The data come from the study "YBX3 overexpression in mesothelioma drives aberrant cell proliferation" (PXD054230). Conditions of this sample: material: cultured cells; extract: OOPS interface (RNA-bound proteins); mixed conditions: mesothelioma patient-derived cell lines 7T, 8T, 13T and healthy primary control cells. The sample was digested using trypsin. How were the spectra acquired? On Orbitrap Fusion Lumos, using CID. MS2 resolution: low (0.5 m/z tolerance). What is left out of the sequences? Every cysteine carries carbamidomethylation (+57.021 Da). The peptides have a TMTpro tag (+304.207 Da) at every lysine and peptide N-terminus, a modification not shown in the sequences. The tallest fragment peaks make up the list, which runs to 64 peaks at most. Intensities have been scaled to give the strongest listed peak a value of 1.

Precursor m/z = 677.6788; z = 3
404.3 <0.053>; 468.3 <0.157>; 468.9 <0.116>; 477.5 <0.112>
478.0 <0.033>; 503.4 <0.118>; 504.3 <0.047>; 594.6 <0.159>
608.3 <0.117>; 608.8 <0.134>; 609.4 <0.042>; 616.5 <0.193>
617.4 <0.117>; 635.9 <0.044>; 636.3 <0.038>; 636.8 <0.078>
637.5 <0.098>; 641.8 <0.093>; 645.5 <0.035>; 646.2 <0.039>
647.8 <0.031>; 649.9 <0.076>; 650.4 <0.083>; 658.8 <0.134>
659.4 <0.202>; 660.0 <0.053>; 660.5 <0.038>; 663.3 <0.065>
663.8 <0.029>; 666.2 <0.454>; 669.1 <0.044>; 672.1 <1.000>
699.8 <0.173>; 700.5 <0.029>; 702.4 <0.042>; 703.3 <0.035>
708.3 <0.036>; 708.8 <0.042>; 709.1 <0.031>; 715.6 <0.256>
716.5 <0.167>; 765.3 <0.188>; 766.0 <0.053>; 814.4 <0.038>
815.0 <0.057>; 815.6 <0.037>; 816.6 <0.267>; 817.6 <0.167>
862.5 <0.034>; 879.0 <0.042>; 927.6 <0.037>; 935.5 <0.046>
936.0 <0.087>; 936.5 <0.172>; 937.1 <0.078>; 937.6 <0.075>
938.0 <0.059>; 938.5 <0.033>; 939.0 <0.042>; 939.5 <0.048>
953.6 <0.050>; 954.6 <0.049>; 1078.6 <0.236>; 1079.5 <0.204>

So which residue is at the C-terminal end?
R, arginine.

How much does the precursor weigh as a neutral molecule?
The m/z less the proton mass (1.00728), all multiplied by 3, is 2030.015 Da.

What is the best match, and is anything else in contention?
YSFCTDHTVLVQTR, probability 0.99

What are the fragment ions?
[(672.1, "parent-H2O(3+)"), (816.6, "y7"), (715.6, "y6"), (1078.6, "b6"), (1079.5, "b6+i"), (616.5, "y5"), (765.3, "b10(2+)"), (817.6, "y7+i"), (468.3, "b1"), (658.8, "b8(2+)"), (503.4, "y4"), (608.3, "b7(2+)"), (477.5, "y8(2+)"), (404.3, "y3"), (953.6, "y8"), (504.3, "y4+i"), (702.4, "b3"), (814.4, "b11(2+)"), (862.5, "b4")]